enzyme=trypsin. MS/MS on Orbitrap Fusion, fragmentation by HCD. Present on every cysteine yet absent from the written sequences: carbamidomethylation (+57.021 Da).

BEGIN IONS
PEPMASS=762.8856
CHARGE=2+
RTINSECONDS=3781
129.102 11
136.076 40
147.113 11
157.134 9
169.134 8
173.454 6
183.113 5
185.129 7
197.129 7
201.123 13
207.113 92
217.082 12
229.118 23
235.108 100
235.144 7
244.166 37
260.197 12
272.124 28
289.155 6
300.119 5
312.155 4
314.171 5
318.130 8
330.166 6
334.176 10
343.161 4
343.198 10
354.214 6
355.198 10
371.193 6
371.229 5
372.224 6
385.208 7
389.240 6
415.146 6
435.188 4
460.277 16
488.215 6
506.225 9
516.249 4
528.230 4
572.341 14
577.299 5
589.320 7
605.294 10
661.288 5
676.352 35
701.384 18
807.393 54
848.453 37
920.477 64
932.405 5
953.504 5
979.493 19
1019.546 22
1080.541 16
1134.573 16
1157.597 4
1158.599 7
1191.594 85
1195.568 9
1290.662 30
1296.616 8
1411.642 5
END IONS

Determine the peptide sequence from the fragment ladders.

Precursor: m/z 762.8856; charge: 2+; neutral mass: 1523.757 Da.

y series from the C-terminal end, starting value H2O + H+ (19.018):
y1 147.113: +128.095 = K
y2 260.197: +113.084 = L/I
y3 389.240: +129.043 = E
y4 460.277: +71.037 = A
y5 589.320: +129.043 = E
y6 676.352: +87.032 = S
y7 807.393: +131.041 = M
y8 920.477: +113.084 = L/I
y9 1019.546: +99.069 = V
y10 1134.573: +115.027 = D
y11 1191.594: +57.021 = G
y12 1290.662: +99.068 = V
Gap between the last y ion and the whole peptide (MH+): 234.10 = a gap that fits A + Y, or F + S, or H + P (order open)

b ladder, starting at 1.007 for a proton, read from the N-terminus:
b2 235.108: +234.101 = a gap that fits A + Y, or F + S, or H + P (order open)
b3 334.176: +99.068 = V
b5 506.225: +172.049 = a gap that fits D + G (order open)
b6 605.294: +99.069 = V

Putting the steps together: [gap 234.101]VGDVLMSEAELK. This is not a full sequence. Any L could be I.

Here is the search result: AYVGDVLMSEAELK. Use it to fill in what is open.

234.101 = AY (calculated 234.100)
Calculated mass 1523.754 Da; observed 1523.757 Da.

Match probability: 99%
Fragment ions: 129.10 = y1-H2O, 136.08 = immonium Y, 147.11 = y1, 207.11 = a2, 217.08 = int SE, 235.11 = b2, 260.20 = y2, 272.12 = int VGD, 314.17 = int AEL, 334.18 = b3, 371.19 = int VGDV, 371.23 = y3-H2O, 385.21 = int GDVL, 389.24 = y3, 435.19 = int YVGD, 460.28 = y4, 488.22 = b5-H2O, 506.23 = b5, 577.30 = a6, 589.32 = y5, 605.29 = b6, 676.35 = y6, 807.39 = y7, 920.48 = y8, 1019.55 = y9, 1134.57 = y10, 1191.59 = y11, 1290.66 = y12